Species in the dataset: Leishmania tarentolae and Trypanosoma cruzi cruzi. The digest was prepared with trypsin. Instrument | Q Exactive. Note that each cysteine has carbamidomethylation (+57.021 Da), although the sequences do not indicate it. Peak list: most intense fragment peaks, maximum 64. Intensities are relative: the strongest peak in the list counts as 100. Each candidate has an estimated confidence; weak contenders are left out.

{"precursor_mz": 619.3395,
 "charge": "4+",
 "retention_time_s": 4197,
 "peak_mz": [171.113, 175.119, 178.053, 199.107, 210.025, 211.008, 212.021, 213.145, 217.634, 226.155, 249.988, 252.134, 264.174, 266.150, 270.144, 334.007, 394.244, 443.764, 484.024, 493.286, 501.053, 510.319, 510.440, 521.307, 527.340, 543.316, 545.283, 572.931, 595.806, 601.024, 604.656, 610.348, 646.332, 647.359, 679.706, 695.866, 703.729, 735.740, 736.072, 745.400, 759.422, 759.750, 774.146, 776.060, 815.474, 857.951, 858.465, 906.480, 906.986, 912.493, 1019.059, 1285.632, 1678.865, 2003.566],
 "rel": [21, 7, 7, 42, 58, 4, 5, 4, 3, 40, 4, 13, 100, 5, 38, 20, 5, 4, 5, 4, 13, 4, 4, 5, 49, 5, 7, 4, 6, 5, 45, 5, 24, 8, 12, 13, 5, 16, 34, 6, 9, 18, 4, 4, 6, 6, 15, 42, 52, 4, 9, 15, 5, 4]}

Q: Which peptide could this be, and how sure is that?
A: TPAPAPKPPQVVTTTTTGSDPRVR (99%)

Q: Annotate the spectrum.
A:
* 171.113 = a2
* 175.119 = y1
* 199.107 = b2
* 226.155 = internal PK
* 252.134 = b3-H2O
* 264.174 = y4++
* 266.150 = internal PAP
* 270.144 = b3
* 394.244 = internal PAPK
* 510.319 = y4-NH3
* 521.307 = internal PPQVV
* 527.340 = y4
* 545.283 = y10++
* 595.806 = y11++
* 604.656 = y17+++
* 646.332 = y12++
* 647.359 = y18+++
* 679.706 = y19+++
* 695.866 = y13++
* 735.740 = y21+++
* 736.072 = y21+++ iso1
* 745.400 = y14++
* 759.422 = y22+++
* 759.750 = y22+++ iso1
* 857.951 = y16++
* 906.480 = y17++
* 906.986 = y17++ iso1
* 1019.059 = y19++

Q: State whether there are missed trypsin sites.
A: The number of missed sites is 1: after R22.

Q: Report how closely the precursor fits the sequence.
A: Calculated m/z 619.3395 implies an error of 0.0 ppm.